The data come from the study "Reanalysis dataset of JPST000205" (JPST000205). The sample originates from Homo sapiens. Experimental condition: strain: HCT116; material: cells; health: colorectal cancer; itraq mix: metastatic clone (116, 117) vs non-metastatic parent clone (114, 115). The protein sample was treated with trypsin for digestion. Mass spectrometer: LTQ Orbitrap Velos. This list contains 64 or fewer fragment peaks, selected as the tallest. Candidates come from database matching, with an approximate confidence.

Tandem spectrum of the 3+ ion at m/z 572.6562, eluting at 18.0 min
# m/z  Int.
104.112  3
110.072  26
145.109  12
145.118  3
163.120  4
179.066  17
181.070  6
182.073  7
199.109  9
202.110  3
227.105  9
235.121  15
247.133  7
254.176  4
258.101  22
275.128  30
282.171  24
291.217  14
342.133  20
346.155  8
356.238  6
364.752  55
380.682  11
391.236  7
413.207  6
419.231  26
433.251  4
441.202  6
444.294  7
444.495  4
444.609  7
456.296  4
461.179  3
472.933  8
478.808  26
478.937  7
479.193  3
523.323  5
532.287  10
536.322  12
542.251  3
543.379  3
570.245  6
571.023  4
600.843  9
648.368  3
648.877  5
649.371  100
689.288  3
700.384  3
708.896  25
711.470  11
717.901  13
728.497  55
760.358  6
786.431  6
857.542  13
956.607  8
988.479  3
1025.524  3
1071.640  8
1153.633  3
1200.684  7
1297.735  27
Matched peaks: 110.072 imm(H) | 199.109 PE-CO internal | 227.105 PE internal | 235.121 HP internal | 254.176 a1 | 282.171 b1 | 291.217 y1 | 342.133 PED internal | 356.238 y5-NH3++ | 364.752 y5++ | 380.682 b5++ | 391.236 a2 | 419.231 b2 | 433.251 y10+++ | 441.202 PEDV internal | 478.808 y7++ | 478.937 y11+++ | 479.193 HPED internal | 536.322 y8++ | 543.379 y3-NH3 | 570.245 PEDVE internal | 600.843 y9++ | 649.371 y10++ | 708.896 y11-H2O++ | 711.470 y5-NH3 | 717.901 y11++ | 728.497 y5 | 760.358 b5 | 857.542 y6 | 956.607 y7 | 988.479 b7 | 1071.640 y8 | 1200.684 y9 | 1297.735 y10
Putative peptide: (+144.10)-HHPEDVEPALRK(+144.10) - 99%
Modified residues: an iTRAQ 4-plex tag on the N-terminus and an iTRAQ 4-plex tag on K12
Elemental formula: C70[13C]6H122N22[15N]2O21
Precursor error: +6.4 ppm
Share of listed intensity explained: 74%